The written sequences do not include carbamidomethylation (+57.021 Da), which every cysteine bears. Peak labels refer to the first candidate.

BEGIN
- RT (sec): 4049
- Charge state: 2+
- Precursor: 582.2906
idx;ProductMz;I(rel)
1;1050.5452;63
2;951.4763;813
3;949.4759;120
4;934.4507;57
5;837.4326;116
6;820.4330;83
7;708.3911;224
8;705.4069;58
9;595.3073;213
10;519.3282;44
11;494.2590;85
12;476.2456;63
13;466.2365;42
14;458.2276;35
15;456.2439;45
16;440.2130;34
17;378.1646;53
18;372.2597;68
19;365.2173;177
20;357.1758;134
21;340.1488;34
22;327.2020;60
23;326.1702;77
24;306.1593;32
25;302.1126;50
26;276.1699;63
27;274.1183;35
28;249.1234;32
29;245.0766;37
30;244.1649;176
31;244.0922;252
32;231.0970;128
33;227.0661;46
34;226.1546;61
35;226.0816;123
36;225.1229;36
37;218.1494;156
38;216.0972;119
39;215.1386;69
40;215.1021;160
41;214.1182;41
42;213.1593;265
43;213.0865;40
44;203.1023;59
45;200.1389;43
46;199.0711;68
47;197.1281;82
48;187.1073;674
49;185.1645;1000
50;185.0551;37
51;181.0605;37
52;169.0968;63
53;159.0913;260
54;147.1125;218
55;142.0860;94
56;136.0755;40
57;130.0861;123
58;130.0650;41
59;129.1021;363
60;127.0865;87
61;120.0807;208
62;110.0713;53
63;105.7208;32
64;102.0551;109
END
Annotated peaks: 147.11 (y(1)) | 244.16 (y(2)) | 372.26 (y(3)) | 519.33 (y(4)) | 705.41 (y(5)) | 820.43 (y(6)) | 949.48 (y(7)) | 215.10 (b(2)) | 129.10 (y(1)-H2O) | 130.09 (y(1)-NH3) | 226.15 (y(2)-H2O) | 466.24 (y(7)-H2O^2+) | 187.11 (a(2)) | 102.06 (imm(E)) | 120.08 (imm(F)) | 159.09 (imm(W))
Top hit: DVEDWFKPK
Estimated confidence: very high, 99%
Modified residues: none; Monoisotopic mass: 1162.5659 Da; Precursor error: +0.7 ppm; Share of listed intensity explained: 33%; Protein's organism: Brugia malayi; Measured neutral mass: 1162.567 Da; Residues whose order the peaks leave open: D1-V2

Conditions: Sample from Brugia malayi. Worm lysis in SDS/DTT, FASP trypsin digestion, optional Fbs1-GYR N-glycopeptide enrichment, PNGase F deglycosylation in 18O water; nanoLC C18 (Aurora 25 cm) 180 min gradient, Q Exactive, top-10 stepped-energy HCD, technical triplicates. For digestion, trypsin was used. Acquired on Q Exactive with HCD.